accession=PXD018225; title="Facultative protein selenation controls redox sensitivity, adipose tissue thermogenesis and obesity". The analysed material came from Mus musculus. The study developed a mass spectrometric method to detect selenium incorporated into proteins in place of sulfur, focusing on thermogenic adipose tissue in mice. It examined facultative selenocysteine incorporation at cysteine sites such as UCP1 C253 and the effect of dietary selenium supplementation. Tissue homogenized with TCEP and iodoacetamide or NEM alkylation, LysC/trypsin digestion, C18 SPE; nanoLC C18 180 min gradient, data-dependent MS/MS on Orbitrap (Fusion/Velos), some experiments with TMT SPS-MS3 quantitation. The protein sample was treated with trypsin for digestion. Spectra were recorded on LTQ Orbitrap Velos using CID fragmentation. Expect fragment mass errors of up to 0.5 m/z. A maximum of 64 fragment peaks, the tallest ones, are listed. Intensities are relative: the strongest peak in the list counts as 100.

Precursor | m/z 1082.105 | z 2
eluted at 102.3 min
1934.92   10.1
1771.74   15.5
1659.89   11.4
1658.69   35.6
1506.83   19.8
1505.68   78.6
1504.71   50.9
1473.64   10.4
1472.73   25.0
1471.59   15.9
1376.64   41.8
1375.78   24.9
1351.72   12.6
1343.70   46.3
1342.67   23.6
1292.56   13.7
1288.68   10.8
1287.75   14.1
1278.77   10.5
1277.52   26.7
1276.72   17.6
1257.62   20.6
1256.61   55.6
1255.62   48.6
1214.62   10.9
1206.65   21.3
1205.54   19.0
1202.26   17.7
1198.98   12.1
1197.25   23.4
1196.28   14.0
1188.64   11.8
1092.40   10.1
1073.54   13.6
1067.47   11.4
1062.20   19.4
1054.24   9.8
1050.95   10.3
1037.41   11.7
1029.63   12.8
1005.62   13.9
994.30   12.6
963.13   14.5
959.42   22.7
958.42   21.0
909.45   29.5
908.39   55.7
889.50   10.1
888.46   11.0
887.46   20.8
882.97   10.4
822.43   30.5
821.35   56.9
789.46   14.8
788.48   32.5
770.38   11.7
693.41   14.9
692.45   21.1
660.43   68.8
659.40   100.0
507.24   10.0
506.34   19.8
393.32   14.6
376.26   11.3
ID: (+229.16)-YLWESPSLAVEPWK(+229.16) - firm
Modifications: a TMT 6/10/11-plex tag on the N-terminus and a TMT 6/10/11-plex tag on K14; Elemental formula: C99[13C]8H157N19[15N]2O26; Calculated monoisotopic mass: 2162.1818 Da; Matched intensity: 43%; Cleavages seen: 10 of 13; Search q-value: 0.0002; Protein: Elongator complex protein 1 (Elp1, Q7TT37); Observed mass: 2162.195 Da; Order not shown by the fragments: Y1-L2, P6-S7, P12-W13
Annotated peaks:
* 376.26 = y1
* 506.34 = b2
* 659.40 = y3
* 692.45 = b3
* 770.38 = y4-H2O
* 788.48 = y4
* 789.46 = y4 isotope
* 821.35 = b4
* 822.43 = b4 isotope
* 887.46 = y5
* 888.46 = y5 isotope
* 908.39 = b5
* 909.45 = b5 isotope
* 958.42 = y6
* 1092.40 = b7
* 1205.54 = b8
* 1255.62 = y9
* 1276.72 = b9
* 1342.67 = y10
* 1375.78 = b10
* 1471.59 = y11
* 1504.71 = b11